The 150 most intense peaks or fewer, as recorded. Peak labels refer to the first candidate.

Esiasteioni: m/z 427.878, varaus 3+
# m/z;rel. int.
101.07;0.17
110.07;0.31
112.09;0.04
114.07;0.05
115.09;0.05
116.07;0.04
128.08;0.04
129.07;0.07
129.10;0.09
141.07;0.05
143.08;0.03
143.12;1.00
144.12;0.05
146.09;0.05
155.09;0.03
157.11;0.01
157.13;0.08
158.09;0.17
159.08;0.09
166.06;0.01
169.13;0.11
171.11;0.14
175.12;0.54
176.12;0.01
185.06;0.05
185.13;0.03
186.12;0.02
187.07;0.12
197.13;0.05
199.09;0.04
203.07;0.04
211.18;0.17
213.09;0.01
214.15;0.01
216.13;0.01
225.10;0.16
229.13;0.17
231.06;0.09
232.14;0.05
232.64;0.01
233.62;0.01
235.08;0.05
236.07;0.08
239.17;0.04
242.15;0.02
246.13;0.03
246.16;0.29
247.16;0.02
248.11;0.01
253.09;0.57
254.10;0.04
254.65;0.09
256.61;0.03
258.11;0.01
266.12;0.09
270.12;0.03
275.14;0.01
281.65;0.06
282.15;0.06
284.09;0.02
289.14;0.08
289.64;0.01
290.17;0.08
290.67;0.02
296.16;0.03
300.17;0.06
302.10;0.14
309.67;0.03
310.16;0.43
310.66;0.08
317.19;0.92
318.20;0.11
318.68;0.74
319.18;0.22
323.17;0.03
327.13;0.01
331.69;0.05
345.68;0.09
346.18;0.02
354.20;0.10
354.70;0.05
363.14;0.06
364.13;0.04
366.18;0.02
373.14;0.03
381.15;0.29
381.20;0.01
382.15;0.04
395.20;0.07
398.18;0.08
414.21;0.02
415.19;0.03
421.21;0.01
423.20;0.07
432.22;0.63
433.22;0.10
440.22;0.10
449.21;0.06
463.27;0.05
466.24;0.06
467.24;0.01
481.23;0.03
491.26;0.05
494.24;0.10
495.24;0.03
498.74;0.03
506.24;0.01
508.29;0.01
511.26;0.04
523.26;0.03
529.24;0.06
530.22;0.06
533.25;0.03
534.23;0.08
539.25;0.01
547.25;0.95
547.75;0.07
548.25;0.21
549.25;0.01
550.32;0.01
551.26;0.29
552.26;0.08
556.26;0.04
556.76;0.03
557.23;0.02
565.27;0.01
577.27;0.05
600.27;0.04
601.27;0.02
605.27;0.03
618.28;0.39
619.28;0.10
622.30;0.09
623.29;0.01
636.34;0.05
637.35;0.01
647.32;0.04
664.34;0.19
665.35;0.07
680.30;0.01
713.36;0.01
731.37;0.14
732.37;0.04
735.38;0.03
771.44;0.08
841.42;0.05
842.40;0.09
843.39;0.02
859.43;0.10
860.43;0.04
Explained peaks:
175.12,y1
246.16,y2
317.19,y3
432.22,y4
547.25,y5
618.28,y6
731.37,y7
859.43,y8
498.74,y9 2+
556.26,y10 2+
171.11,b2
423.20,b4
551.26,b5
664.34,b6
735.38,b7
157.11,y1-H2O
158.09,y1-NH3
229.13,y2-NH3
300.17,y3-NH3
414.21,y4-H2O
415.19,y4-NH3
529.24,y5-H2O
530.22,y5-NH3
600.27,y6-H2O
713.36,y7-H2O
841.42,y8-H2O
842.40,y8-NH3
421.21,y8-H2O 2+
533.25,b5-H2O
534.23,b5-NH3
647.32,b6-NH3
143.12,a2
395.20,a4
523.26,a5
636.34,a6
115.09,internal AA-CO
143.08,internal AA
157.13,internal LA-CO
159.08,internal AD-CO
185.13,internal LA
187.07,internal AD
203.07,internal DD-CO
214.15,internal QL-CO
225.10,internal DH-CO
231.06,internal DD
242.15,internal QL
253.09,internal DH
258.11,internal DAA
266.12,internal HQ
302.10,internal ADD
366.18,internal LDH
373.14,internal ADDA
381.15,internal DHQ
494.24,internal LDHQ
101.07,imm. Q
110.07,imm. H
112.09,imm. R-NH3
144.12,a2 isotope
176.12,y1 isotope
247.16,y2 isotope
254.10,internal DH isotope
318.20,y3 isotope
382.15,internal DHQ isotope
433.22,y4 isotope
495.24,internal LDHQ isotope
548.25,y5 isotope
549.25,y5 2nd isotope
552.26,b5 isotope
556.76,y10 2+ isotope
619.28,y6 isotope
637.35,a6 isotope
665.35,b6 isotope
732.37,y7 isotope
843.39,y8-NH3 isotope
860.43,y8 isotope
Peptide candidates:
1. GLDHQLADDAAR [confident, 99%]
PTMs: none; Formula: C52H84N18O20; Monoisotopic mass: 1280.6109 Da; Explained intensity: 69%; Bond coverage: 10 of 11; Observed mass: 1280.612 Da; Order not shown by the fragments: G1-L2

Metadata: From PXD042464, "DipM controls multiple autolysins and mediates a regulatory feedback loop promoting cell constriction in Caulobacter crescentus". The sample was sourced from Caulobacter vibrioides. Experimental condition: strain: NA1000 derivative; material: cells; extract: anti-FLAG co-immunoprecipitation after formaldehyde crosslinking. Proteolysis: trypsin. Setup: Q Exactive Plus, HCD.